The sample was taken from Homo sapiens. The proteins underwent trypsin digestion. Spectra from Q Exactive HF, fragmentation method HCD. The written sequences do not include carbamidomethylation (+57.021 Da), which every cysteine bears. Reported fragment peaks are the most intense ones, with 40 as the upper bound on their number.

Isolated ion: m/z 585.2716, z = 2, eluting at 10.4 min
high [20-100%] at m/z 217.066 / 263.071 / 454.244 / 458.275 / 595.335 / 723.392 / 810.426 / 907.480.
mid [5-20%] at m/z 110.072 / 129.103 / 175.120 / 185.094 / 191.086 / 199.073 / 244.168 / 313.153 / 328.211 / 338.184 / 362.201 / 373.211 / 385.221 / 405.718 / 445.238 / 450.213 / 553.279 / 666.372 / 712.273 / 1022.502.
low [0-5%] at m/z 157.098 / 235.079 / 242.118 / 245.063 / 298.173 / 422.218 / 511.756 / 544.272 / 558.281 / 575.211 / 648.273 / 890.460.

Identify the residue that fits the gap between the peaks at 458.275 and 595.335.
Difference 137.060, in line with histidine (H) (residue mass 137.059).

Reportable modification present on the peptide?
Yes. What should be reported: oxidation on M1.

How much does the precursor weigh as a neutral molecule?
M = (m/z − 1.00728) × 2 = 1168.529 Da.

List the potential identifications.
M[+15.9949]DPSGAHPSVR
Reliability: 0.99

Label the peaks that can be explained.
110.072: immonium H
157.098: int PS-CO
175.120: y1
185.094: int PS
199.073: b2-CH4SO
235.079: a2
245.063: b2-H2O
263.071: b2
298.173: y5^2
313.153: int PSGA
362.201: y7^2
405.718: y8^2
445.238: y9-H2O^2
450.213: int PSGAH
454.244: y9^2
458.275: y4
511.756: y10^2
553.279: p-CH4SO^2
575.211: b6
595.335: y5
648.273: b7-CH4SO
666.372: y6
712.273: b7
723.392: y7
810.426: y8
890.460: y9-NH3
907.480: y9
1022.502: y10

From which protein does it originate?
KH domain-containing, RNA-binding, signal transduction-associated protein 1 (KHDRBS1, Q07666), residues 21 to 31.

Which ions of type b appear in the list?
b2, b6 and b7.